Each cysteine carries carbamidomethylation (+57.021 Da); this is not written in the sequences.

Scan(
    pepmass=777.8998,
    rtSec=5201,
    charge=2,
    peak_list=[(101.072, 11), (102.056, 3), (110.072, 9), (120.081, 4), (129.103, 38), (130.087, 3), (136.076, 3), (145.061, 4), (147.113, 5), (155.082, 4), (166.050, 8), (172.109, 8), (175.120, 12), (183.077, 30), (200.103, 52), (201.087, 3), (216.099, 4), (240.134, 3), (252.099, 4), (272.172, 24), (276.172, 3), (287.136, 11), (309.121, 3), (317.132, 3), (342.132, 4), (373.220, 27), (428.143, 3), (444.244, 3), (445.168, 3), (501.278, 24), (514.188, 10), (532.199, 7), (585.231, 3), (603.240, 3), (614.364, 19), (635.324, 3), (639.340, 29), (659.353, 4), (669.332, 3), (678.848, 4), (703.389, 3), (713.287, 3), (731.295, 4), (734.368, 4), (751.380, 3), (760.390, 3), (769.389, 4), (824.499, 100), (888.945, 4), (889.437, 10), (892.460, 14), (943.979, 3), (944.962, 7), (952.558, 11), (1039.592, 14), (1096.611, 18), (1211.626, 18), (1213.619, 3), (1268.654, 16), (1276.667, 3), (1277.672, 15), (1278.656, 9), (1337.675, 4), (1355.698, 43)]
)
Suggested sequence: AQSGN(+0.98)GSQPLLQTPR
Match confidence: 99%
Mods: deamidation on N5 | Molecular formula: C64H107N21O24 | Precursor mass error: +3.4 ppm | Matched intensity: 65% | Cleavages seen: 12 of 14 | Measured neutral mass: 1553.785 Da
Explained peaks: y1 175.12 | y2 272.17 | y3 373.22 | y4 501.28 | y5 614.36 | y7 824.50 | y8 952.56 | y9 1039.59 | y10 1096.61 | y11 1211.63 | y12 1268.65 | y13 1355.70 | b2 200.10 | b3 287.14 | b7 603.24 | b8 731.30 | y13-18 1337.68 | b2-17 183.08 | b7-18 585.23 | b8-18 713.29 | a2 172.11 | parent-17^2+ 769.39 | internal SG 145.06 | internal QS 216.10 | immonium Q 101.07

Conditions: The sample derives from Homo sapiens. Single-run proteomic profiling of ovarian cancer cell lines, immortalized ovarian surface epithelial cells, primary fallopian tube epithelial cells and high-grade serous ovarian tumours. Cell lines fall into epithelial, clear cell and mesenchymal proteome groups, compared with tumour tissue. The sample: material: cell line; strain: IGROV1. Protease used: trypsin. Fragmented using HCD.